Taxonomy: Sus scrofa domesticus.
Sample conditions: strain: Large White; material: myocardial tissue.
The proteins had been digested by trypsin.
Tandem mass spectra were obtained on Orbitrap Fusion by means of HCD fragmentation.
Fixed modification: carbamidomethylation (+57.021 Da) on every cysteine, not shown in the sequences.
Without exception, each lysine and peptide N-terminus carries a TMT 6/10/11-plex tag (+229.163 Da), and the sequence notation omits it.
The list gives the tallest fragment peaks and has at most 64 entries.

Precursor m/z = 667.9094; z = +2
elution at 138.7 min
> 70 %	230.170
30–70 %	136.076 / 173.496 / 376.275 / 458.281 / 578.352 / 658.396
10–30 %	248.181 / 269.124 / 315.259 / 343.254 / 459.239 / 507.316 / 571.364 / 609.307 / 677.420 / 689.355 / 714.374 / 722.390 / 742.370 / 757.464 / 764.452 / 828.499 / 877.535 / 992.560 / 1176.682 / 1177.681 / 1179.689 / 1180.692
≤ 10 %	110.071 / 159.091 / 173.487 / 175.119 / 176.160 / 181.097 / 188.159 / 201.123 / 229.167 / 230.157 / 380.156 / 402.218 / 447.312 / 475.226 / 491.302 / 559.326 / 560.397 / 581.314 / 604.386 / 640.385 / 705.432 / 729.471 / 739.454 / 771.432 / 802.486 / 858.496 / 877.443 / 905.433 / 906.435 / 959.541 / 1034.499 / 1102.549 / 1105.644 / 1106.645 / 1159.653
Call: IDLSVAMK (0.99)
Monoisotopic mass: 1333.8045 Da | Mass error: -0.2 ppm | Matched intensity: 53% | Bonds covered: 7 of 7 | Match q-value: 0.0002
Labelled peaks: [(201.123, "int LS"), (230.170, "cleaved tag"), (315.259, "a1+"), (343.254, "b1+"), (376.275, "y1+"), (458.281, "b2+"), (507.316, "y2+"), (571.364, "b3+"), (578.352, "y3+"), (640.385, "b4-H2O+"), (658.396, "b4+"), (677.420, "y4+"), (729.471, "a5+"), (739.454, "b5-H2O+"), (757.464, "b5+"), (764.452, "y5+"), (828.499, "b6+"), (877.535, "y6+"), (959.541, "b7+"), (992.560, "y7+")]
Apparently also in the isolation window: GDGPWYQYPTIDK (3+), giving b2+ 402.218, b3+ 459.239, y2+ 491.302, y3+ 604.386, y4+ 705.432, b5+ 742.370, y5+ 802.486, b6+ 905.433